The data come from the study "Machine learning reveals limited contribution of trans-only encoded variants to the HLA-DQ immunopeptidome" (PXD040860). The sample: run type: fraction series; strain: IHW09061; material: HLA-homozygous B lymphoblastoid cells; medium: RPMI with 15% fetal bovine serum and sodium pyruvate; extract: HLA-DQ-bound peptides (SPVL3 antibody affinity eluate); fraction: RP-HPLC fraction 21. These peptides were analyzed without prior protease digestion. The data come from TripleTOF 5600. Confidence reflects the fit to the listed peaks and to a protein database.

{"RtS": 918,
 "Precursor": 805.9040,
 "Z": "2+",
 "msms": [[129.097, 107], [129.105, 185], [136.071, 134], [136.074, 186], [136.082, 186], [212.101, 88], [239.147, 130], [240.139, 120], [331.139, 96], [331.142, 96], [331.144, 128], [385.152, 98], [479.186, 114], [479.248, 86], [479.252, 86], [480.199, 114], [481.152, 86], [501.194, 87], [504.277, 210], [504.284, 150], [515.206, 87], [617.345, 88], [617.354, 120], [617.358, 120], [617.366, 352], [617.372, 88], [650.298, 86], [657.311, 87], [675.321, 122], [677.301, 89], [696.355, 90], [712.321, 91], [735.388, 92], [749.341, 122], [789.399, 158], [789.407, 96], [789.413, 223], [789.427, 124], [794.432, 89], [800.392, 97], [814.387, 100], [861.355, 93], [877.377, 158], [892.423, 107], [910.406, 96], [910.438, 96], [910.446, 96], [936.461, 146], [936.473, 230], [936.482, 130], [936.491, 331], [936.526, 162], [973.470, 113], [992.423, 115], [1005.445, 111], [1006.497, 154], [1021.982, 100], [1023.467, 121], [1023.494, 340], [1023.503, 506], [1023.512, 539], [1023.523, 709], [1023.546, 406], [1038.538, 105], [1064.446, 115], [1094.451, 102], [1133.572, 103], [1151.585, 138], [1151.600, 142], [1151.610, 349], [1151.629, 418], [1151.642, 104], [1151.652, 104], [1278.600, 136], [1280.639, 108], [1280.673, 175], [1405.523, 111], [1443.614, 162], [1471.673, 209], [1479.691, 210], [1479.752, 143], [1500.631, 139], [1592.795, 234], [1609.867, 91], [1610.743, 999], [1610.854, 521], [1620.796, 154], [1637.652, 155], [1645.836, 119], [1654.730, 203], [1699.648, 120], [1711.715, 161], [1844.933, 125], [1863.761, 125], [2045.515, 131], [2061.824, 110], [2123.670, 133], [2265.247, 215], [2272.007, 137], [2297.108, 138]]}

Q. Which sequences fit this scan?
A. MAQEKSFGDISERL
Posterior probability: 0.99
Other contenders: none

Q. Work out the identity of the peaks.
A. [(331.144, "b3"), (504.277, "y4"), (617.358, "y5"), (657.311, "b6-H2O"), (675.321, "b6"), (696.355, "y12-NH3++"), (789.413, "y7"), (936.482, "y8"), (1006.497, "y9-NH3"), (1023.512, "y9"), (1151.610, "y10"), (1280.639, "y11"), (1479.691, "b13"), (1479.752, "y13")]

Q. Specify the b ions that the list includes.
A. b3, b6 and b13.

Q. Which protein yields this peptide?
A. Polypeptide N-acetylgalactosaminyltransferase 6 (GALNT6, Q8NCL4), residues 453 to 466.